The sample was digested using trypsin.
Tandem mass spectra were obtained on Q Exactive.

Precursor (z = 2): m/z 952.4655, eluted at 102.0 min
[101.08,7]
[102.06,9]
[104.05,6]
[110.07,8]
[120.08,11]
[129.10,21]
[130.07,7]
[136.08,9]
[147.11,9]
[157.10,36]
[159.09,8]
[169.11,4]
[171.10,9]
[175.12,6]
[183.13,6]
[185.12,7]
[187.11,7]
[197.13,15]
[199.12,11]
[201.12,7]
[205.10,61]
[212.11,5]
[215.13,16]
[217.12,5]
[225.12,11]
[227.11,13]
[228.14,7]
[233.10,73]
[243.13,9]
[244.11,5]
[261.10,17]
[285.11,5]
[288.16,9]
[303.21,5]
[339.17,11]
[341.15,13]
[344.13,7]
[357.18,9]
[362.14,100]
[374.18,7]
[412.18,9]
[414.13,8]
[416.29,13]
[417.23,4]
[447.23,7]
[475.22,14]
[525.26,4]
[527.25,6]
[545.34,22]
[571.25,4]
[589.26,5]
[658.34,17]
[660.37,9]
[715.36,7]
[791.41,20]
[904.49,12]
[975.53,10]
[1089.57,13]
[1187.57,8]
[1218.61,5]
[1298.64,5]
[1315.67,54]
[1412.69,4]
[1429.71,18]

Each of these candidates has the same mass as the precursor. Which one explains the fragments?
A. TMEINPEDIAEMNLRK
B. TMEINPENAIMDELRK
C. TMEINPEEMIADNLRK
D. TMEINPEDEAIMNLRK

TMEINPENAIMDELRK, option B. Series b and y, matched ions: 11 for A, 16 for B, 11 for C and 11 for D.

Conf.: 0.99
Interpreted peaks:
303.21 y2
545.34 y4
660.37 y5
791.41 y6
904.49 y7
975.53 y8
1089.57 y9
1218.61 y10
1315.67 y11
658.34 y11++
1429.71 y12
715.36 y12++
233.10 b2
362.14 b3
475.22 b4
589.26 b5
1298.64 y11-NH3
1412.69 y12-NH3
205.10 a2
447.23 a4
339.17 internal EIN-H2O
357.18 internal EIN
412.18 internal PENA
104.05 immonium M